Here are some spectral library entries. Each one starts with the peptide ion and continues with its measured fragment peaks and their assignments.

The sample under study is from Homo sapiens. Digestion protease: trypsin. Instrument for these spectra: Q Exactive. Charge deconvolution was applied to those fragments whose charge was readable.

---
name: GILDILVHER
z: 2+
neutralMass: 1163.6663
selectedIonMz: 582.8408
mz_values: [881.480,994.563,653.371,921.509,540.287,143.118,766.457,441.216,217.136,171.112,1164.674,399.223,201.122,175.119,187.144,721.399,229.118,834.483,304.161,284.196,342.203,1034.599,245.132,512.308,173.127,855.438,492.288,765.443,455.286,864.445,424.192,288.082,484.311,908.434,199.179,314.152,574.335,482.310,332.163,239.174]
intensity_values: [100,92,83,54,54,47,43,33,30,27,24,22,20,19,16,15,13,11,10,10,9,8,7,7,7,4,4,4,4,4,4,3,3,3,3,3,3,3,3,3]
assignment: ["y7","y8","y5",null,"y4","a2","y6","y3",null,"b2","precursor","b4","internal LD-CO","y1",null,null,"internal LD",null,"y2","b3","internal ILD",null,null,"b5",null,null,null,null,"internal ILDI",null,"y3-NH3",null,"a5",null,null,null,null,null,null,null]
Confidence: 99%